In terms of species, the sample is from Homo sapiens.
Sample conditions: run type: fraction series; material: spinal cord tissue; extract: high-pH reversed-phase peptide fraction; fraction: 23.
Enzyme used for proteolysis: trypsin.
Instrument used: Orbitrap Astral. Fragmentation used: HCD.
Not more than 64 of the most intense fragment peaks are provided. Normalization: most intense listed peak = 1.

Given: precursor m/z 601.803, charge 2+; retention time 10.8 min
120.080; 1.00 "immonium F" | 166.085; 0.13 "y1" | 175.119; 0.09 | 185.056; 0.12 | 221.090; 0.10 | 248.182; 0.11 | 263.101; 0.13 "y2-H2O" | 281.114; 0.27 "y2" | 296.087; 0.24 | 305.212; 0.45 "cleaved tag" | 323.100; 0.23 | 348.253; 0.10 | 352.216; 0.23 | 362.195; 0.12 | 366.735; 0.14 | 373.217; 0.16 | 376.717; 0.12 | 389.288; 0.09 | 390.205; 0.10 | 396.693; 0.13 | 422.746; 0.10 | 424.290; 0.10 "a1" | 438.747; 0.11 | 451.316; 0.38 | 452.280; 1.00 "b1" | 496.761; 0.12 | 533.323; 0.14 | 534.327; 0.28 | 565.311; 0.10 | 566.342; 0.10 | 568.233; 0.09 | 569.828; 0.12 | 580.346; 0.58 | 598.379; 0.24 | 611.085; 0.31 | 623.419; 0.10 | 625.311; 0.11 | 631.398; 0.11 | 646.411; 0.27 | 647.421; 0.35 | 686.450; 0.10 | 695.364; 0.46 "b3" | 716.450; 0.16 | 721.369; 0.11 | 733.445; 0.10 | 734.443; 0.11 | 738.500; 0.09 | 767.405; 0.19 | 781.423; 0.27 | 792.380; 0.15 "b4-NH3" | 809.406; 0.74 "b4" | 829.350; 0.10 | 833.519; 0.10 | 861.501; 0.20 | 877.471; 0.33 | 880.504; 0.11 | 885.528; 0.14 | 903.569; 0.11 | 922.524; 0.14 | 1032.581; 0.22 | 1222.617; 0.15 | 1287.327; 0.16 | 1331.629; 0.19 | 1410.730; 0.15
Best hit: [TMTpro]-FQDNLDF
P(correct): 99%
Modified residues: a TMTpro tag on the N-terminus | Elemental formula: C49[13C]7H80N10[15N]2O17 | Theoretical neutral mass: 1201.5940 Da | Source protein: Microtubule-associated protein RP/EB family member 2 (MAPRE2, Q15555) | Location: 144-150 | Taxon: Homo sapiens